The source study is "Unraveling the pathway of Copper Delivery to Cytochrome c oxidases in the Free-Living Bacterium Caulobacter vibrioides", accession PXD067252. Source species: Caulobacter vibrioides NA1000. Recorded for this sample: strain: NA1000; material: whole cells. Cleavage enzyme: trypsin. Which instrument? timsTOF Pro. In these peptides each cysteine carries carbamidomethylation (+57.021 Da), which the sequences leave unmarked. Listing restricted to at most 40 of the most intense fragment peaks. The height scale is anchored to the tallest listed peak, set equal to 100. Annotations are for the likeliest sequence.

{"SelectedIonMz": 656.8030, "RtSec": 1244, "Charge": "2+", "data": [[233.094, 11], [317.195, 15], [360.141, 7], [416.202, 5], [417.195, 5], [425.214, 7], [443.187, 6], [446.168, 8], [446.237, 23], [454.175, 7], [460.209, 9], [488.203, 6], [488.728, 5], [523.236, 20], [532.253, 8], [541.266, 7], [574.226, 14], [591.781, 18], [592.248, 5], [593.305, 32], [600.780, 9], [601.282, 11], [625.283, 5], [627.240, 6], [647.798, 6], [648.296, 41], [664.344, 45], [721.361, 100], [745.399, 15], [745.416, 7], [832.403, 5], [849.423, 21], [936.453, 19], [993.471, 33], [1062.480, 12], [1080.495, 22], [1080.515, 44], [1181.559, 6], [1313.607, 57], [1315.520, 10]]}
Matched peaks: 721.361 y7; 664.344 y6; 1080.515 y11; 648.296 precursor-NH3²⁺; 993.471 y10; 593.305 y5; 446.237 y4; 849.423 y8; 936.453 y9; 317.195 y3; 574.226 b6-H2O; 1062.480 y11-H2O; 233.094 b2; 460.209 y9-NH3²⁺; 532.253 y11-NH3²⁺; 446.168 b5-H2O; 425.214 y8²⁺; 647.798 precursor-H2O²⁺; 1181.559 y12; 592.248 b6; 832.403 y8-NH3; 488.728 y10-NH3²⁺; 416.202 y8-H2O²⁺
Best candidate: MTSGSQGAFEAAR (confidence 99%)
Formula: C53H85N17O20S; Matched intensity: 68%; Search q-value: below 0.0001; Protein: Glutamate 5-kinase (proB, B8GYI6); Organism: Caulobacter vibrioides; Precursor neutral mass: 1311.591 Da; Stretches of unproven order: A11-R13